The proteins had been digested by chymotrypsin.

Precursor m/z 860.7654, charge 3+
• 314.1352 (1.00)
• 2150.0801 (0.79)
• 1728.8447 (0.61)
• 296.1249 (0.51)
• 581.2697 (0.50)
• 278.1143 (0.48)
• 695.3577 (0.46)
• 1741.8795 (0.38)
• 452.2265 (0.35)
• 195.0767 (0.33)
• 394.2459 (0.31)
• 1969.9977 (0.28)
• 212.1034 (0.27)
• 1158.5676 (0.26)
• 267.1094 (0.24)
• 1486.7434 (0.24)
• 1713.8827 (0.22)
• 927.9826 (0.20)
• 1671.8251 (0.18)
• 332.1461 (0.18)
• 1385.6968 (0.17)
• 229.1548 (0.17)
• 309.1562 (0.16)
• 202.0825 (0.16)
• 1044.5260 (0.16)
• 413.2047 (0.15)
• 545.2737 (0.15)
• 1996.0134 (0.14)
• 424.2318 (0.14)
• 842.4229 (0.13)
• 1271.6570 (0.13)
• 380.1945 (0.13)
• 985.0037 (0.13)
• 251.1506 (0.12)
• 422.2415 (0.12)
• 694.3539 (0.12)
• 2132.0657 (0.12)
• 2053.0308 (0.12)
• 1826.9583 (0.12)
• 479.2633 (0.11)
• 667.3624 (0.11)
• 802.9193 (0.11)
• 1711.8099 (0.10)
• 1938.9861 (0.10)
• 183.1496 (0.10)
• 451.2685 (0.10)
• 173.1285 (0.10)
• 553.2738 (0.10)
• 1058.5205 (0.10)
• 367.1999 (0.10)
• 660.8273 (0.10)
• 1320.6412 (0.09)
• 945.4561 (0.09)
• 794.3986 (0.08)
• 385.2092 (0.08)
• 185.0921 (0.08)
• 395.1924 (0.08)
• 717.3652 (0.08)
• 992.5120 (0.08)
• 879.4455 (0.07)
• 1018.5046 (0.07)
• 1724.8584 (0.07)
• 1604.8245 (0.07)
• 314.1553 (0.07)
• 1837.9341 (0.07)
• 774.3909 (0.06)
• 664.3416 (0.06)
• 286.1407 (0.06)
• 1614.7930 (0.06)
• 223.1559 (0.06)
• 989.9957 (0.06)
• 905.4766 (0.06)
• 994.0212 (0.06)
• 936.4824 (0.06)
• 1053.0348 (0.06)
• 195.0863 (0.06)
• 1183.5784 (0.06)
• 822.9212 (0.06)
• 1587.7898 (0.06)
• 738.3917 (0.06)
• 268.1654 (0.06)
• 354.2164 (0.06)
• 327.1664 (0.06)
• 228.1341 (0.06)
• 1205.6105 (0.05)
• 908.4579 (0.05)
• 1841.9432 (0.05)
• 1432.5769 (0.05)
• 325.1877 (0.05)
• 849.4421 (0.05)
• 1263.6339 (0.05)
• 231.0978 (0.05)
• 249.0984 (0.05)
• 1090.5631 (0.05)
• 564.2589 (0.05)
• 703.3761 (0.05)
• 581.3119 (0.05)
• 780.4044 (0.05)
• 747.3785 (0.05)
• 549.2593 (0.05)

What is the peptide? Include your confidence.
ETTVPGGPIGGQTNINVRNEHLNY 99%

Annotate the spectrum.
314.1352 -> b3-H2O | 2150.0801 -> y20 | 1728.8447 -> y15 | 296.1249 -> y2 | 278.1143 -> y2-H2O | 212.1034 -> int(PGG) | 1158.5676 -> y9 | 1486.7434 -> y12 | 1671.8251 -> y14 | 332.1461 -> b3 | 1385.6968 -> y11 | 309.1562 -> int(PGGP) | 1044.5260 -> y8 | 413.2047 -> b4-H2O | 1996.0134 -> y18 | 1271.6570 -> y10 | 380.1945 -> int(EHL) | 422.2415 -> int(PGGPI) | 2132.0657 -> y20-H2O | 2053.0308 -> y19 | 479.2633 -> int(PGGPIG) | 1711.8099 -> y15-NH3 | 1938.9861 -> y17 | 945.4561 -> y7 | 1018.5046 -> y19-NH3++ | 1614.7930 -> y13 | 989.9957 -> y18-NH3++ | 268.1654 -> int(GPI) | 228.1341 -> int(IGG) | 1841.9432 -> y16 | 325.1877 -> int(GGPI) | 231.0978 -> b2

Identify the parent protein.
SURF1-like protein (sft-1, Q9N5N8), residues 279 to 302.